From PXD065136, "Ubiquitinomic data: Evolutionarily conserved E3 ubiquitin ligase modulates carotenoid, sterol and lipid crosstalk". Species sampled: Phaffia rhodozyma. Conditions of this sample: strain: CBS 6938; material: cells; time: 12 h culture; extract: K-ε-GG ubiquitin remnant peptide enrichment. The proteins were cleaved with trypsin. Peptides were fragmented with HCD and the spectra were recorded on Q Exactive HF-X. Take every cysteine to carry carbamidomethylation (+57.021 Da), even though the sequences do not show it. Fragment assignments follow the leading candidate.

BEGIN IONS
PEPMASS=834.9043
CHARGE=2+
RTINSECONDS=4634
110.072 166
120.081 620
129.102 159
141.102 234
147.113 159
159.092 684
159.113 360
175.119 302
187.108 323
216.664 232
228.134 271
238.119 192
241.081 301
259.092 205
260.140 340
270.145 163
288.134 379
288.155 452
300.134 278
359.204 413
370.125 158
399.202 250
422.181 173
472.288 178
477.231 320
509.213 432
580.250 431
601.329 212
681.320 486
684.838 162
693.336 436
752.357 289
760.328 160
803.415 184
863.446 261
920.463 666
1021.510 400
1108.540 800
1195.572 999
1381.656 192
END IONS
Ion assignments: [(175.119, "y1 +R"), (422.181, "y3 +CS"), (509.213, "y4 +S"), (580.250, "y5 +A"), (693.336, "y6 +L"), (863.446, "y8 +GL"), (920.463, "y9 +G"), (1021.510, "y10 +T"), (1108.540, "y11 +S"), (1195.572, "y12 +S"), (1381.656, "y13 +W"), (187.108, "b2 +SV"), (288.155, "b3 +T"), (270.145, "b3-H2O"), (159.113, "a2"), (228.134, "internal-GGL"), (260.140, "internal-TW-CO"), (288.134, "internal-TW"), (159.092, "immonium W")]
Assignment: SVTWSSTGGLLASCSR
Confidence: high
Other candidates: none found
PTMs: only the fixed ones
Chemical formula: C69H113N21O25S
Precursor error: +0.2 ppm
Bonds covered: 12 of 15
Observed mass: 1667.794 Da
Stretches of unproven order: S1-V2, G9-L10, C14-S15